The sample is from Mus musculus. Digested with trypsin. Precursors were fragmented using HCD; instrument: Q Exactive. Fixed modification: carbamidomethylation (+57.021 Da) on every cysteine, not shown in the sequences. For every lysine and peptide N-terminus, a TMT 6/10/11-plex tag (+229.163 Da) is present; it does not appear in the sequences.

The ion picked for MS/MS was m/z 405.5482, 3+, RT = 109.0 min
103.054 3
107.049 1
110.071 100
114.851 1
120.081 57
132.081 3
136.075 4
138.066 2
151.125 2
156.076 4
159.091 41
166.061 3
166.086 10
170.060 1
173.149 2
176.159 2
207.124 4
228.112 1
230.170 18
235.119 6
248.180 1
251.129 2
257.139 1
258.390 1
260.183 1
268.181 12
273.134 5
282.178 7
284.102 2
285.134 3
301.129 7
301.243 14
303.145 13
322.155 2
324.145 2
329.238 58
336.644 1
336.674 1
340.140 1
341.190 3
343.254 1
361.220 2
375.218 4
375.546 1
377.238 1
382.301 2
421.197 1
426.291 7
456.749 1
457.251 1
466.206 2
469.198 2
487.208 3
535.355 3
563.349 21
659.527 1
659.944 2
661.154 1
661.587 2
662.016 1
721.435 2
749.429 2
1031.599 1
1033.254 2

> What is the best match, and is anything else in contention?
{"VPHWYHF": "95%"}

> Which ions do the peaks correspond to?
166.086  y1
303.145  y2
466.206  y3
329.238  b1
426.291  b2
563.349  b3
282.178  b3²⁺
749.429  b4
375.218  b4²⁺
456.749  b5²⁺
285.134  y2-H2O
301.243  a1
535.355  a3
721.435  a4
207.124  internal PH-CO
235.119  internal PH
273.134  internal YH-CO
301.129  internal YH
324.145  internal HW
421.197  internal PHW
487.208  internal HWY
110.071  imm H
120.081  imm F
136.075  imm Y
159.091  imm W
230.170  intact tag

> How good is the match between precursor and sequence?
The error is -0.6 ppm, given a calculated m/z of 405.5485.

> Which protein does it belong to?
Poly [ADP-ribose] polymerase 1 (Parp1, P11103), residues 48 to 54.

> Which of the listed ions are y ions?
y1, y2 and y3.